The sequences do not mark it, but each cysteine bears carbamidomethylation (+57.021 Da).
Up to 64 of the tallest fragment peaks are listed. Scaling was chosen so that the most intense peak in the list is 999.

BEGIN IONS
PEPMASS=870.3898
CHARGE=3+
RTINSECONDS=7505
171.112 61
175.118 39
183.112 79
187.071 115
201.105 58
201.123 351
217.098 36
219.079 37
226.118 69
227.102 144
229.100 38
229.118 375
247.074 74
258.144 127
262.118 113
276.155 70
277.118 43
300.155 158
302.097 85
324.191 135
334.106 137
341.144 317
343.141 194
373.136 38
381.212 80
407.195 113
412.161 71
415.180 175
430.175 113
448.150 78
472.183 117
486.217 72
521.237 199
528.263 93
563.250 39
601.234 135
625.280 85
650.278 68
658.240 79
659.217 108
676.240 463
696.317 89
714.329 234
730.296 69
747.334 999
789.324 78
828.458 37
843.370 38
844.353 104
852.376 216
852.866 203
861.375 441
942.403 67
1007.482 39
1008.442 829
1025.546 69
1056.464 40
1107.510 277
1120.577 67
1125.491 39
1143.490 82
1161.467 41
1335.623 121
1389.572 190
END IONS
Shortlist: {"EVLGEDAPMNSMDLVFNPENMEK": 0.99}
Chemical formula: C110H173N27O40S3; Mass error: -0.7 ppm; Cleavages seen: 15 of 22; Species: Ruegeria pomeroyi; Order not shown by the fragments: E1-V2, L3-E5, D6-A7, P8-N10, E22-K23
Explained peaks:
y2 276.155
y3 407.195
y4 521.237
y5 650.278
y6 747.334
y7 861.375
y8 1008.442
y9 1107.510
y11 1335.623
b2 229.118
b5 528.263
b7 714.329
b10 1056.464
b11 1143.490
b13 1389.572
y2-H2O 258.144
y7-H2O 843.370
y7-NH3 844.353
b3-H2O 324.191
b4-H2O 381.212
b6-H2O 625.280
b7-H2O 696.317
b11-H2O 1125.491
a2 201.123
int. LG 171.112
int. GE 187.071
int. PM-CO 201.105
int. SM 219.079
int. PE 227.102
int. PM 229.100
int. MD 247.074
int. FN 262.118
int. LGE 300.155
int. GED 302.097
int. SMD 334.106
int. NPE 341.144
int. PMN 343.141
int. GEDA 373.136
int. LGED 415.180
int. PMNS 430.175
int. NSMD 448.150
int. PENM 472.183
int. PMNSMD 676.240

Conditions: Organisms in this study: Alteromonas macleodii and Ruegeria pomeroyi DSS-3. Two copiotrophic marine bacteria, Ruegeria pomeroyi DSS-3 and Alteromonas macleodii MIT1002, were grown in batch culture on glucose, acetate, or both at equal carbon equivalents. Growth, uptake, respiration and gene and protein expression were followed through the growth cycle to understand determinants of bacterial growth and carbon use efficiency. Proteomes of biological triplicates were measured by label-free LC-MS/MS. Experimental condition: strain: DSS-3; material: cells; medium: acetate. The proteins underwent trypsin digestion. Source instrument: Orbitrap Fusion.